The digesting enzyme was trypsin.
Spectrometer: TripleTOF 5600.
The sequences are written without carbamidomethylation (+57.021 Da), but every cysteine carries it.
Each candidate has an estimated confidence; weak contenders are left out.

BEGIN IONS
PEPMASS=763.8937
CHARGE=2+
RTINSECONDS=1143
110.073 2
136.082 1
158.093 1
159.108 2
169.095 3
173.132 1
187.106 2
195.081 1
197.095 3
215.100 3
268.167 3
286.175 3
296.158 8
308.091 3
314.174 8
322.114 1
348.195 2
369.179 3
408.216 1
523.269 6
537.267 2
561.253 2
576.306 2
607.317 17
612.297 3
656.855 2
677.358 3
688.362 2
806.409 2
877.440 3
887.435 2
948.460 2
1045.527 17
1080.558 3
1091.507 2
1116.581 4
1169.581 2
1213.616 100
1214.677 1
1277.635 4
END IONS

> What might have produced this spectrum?
[Acetyl]-ATVPAPAAETAASTAR
Match confidence: 99%

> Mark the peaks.
mz,ion
158.09,y1-NH3
187.11,a2
197.10,b2-H2O
215.10,b2
268.17,internal VPA
286.18,a3
296.16,b3-H2O
314.17,b3
369.18,internal PAAE
523.27,y11²⁺
537.27,internal PAPAAE
576.31,y6
607.32,y13²⁺
656.86,y14²⁺
677.36,y7
806.41,y8
877.44,y9
948.46,y10
1045.53,y11
1116.58,y12
1213.62,y13

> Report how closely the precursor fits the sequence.
Error in ppm: -0.5 (calculated m/z 763.8941).

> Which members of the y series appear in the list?
y6, y7, y8, y9, y10, y11, y12, y13 and y14.

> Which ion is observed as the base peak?
m/z 1213.616 represents y13, namely the last 13 residues (PAPAAETAASTAR), charge 1+.

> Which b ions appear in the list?
b2 and b3.